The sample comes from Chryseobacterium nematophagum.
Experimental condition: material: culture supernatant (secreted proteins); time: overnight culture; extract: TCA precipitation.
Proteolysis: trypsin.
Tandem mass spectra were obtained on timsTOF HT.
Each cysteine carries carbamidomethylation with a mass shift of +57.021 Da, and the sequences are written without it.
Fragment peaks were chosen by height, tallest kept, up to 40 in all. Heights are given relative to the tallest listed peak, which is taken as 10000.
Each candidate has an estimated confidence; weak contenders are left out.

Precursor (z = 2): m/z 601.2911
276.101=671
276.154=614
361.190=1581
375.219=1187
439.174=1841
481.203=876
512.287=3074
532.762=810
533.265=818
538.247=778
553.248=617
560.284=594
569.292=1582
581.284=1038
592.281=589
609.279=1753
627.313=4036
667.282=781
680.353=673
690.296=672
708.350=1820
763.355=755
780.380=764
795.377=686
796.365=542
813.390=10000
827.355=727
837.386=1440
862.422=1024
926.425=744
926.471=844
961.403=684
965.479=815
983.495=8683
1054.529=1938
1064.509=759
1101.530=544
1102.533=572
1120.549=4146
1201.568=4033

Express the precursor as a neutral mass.
From (m/z − 1.00728) × 2 we get 1200.568 Da.

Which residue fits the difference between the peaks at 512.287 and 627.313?
Observed difference: 115.026. Matching residue: aspartate (D). Residue mass: 115.027.

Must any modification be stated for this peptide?
Yes, as follows: oxidation on M1.

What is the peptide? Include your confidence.
M[Oxidation]AGIWDHVEK, near certain, 99%

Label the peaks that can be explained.
ion	m/z
b(3)	276.101
y(2)	276.154
y(3)	375.219
internal-WDH	439.174
internal-DHVE	481.203
y(4)	512.287
parent-CH4SO++	569.292
parent-H2O++	592.281
y(5)	627.313
b(6)	690.296
b(7)-CH4SO	763.355
y(6)-H2O	795.377
y(6)-NH3	796.365
y(6)	813.390
b(7)	827.355
b(8)-CH4SO	862.422
b(8)	926.425
y(7)	926.471
y(8)-H2O	965.479
y(8)	983.495
y(9)	1054.529
parent	1201.568

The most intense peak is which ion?
At m/z 813.390: y(6), corresponding to the last 6 residues (WDHVEK), charge 1+.

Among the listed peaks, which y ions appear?
y2, y3, y4, y5, y6, y7, y8 and y9.

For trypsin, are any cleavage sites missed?
It has none.

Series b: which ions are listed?
b3, b6, b7 and b8.